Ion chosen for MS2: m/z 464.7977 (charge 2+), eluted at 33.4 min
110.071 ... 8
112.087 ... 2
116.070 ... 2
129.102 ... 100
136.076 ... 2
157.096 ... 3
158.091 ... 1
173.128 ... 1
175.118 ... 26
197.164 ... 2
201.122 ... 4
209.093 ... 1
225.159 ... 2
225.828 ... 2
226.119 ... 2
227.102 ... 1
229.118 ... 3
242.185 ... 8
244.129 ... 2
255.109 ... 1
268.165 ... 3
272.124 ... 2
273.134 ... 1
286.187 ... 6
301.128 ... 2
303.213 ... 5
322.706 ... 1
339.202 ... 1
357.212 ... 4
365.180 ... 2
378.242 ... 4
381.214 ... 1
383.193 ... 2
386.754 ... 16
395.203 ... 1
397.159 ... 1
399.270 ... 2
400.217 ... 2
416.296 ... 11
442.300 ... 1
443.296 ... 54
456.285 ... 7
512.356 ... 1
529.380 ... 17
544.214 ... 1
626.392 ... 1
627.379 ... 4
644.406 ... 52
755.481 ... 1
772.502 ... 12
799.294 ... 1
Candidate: (carb)-LKDIIKR [strong, 90%]
Modified residues: carbamylation on the N-terminus; Calculated monoisotopic mass: 927.5866 Da; Mass error: -6.1 ppm; Cleavages seen: 6 of 6; Observed mass: 927.581 Da; Order not fixed by the main ion series: none
Peak identities: 175.118 is y1 | 303.213 is y2 | 416.296 is y3 | 529.380 is y4 | 644.406 is y5 | 322.706 is y5++ | 772.502 is y6 | 386.754 is y6++ | 157.096 is b1 | 400.217 is b3 | 158.091 is y1-NH3 | 286.187 is y2-NH3 | 399.270 is y3-NH3 | 512.356 is y4-NH3 | 627.379 is y5-NH3 | 755.481 is y6-NH3 | 378.242 is y6-NH3++ | 268.165 is b2-NH3 | 383.193 is b3-NH3 | 129.102 is a1 | 456.285 is prec-NH3++ | 201.122 is int DI-CO | 229.118 is int DI | 242.185 is int IK | 244.129 is int KD | 357.212 is int KDI | 112.087 is R-NH3 immonium

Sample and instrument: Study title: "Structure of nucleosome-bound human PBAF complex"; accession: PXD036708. Sampled organism(s): Homo sapiens. The sample: strain: Expi293F; material: purified recombinant PBAF complex bound to acetylated nucleosome; treatment: DSS cross-linking with ADP-BeF3. Peptides were produced with trypsin as the protease. The fragmentation method was HCD, and the measurements were made on Q Exactive.